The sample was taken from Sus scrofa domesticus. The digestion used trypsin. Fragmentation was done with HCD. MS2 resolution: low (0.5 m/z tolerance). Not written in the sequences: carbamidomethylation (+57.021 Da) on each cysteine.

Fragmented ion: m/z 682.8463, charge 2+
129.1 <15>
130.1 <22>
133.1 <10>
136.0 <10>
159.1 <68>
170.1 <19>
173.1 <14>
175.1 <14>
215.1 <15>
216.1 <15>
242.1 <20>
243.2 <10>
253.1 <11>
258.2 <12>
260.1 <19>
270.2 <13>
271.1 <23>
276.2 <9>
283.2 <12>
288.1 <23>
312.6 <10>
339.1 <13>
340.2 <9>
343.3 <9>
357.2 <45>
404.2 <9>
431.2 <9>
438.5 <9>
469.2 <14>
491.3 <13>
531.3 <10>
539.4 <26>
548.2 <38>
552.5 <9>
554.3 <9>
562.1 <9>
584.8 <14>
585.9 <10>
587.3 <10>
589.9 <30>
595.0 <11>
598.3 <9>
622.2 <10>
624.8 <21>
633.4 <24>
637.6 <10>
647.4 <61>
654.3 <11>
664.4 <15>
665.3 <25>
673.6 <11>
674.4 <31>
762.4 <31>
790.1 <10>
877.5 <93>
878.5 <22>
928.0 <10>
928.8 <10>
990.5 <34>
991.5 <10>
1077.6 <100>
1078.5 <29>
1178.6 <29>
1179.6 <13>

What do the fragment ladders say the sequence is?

Neutral mass 1363.678 Da (precursor m/z 682.8463, 2+).

With water plus a proton (19.018) as the starting point, the y ladder from the C-terminus reads:
y1 175.1: +156.1 = R
y2 276.2: +101.1 = T
y3 404.2: +128.0 = K/Q
y4 491.3: +87.1 = S
y5 548.2: +56.9 = G
y6 647.4: +99.2 = V
y7 762.4: +115.0 = D
y8 877.5: +115.1 = D
y9 990.5: +113.0 = L/I
y10 1077.6: +87.1 = S
y11 1178.6: +101.0 = T
Final y -> MH+: 186.1 = W

The peptide comes out as WTSIDDVGSKTR, calculated mass 1363.673 Da. The steps do not tell L from I or K from Q, so the letters chosen there are not shown by the ladders.

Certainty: very high, 99%
Marked peaks: 175.1 [y1]; 276.2 [y2]; 404.2 [y3]; 491.3 [y4]; 548.2 [y5]; 647.4 [y6]; 762.4 [y7]; 877.5 [y8]; 990.5 [y9]; 1077.6 [y10]; 539.4 [y10++]; 1178.6 [y11]; 589.9 [y11++]; 288.1 [b2]; 258.2 [y2-H2O]; 531.3 [y5-NH3]; 270.2 [b2-H2O]; 357.2 [b3-H2O]; 260.1 [a2]; 878.5 [y8 isotope]; 991.5 [y9 isotope]; 1078.5 [y10 isotope]; 1179.6 [y11 isotope]